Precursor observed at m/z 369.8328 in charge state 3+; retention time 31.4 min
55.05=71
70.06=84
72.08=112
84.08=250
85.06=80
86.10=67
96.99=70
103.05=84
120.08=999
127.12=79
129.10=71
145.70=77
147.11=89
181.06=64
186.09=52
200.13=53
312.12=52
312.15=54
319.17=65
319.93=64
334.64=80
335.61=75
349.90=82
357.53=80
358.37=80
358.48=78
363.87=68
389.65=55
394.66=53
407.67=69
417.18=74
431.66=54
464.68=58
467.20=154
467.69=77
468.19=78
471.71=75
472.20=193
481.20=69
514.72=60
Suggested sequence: no peptide assigned

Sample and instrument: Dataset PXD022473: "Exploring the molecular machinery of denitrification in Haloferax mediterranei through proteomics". Species of origin: Haloferax mediterranei ATCC 33500. Digest: trypsin. The technique used to fragment the peptides was CID.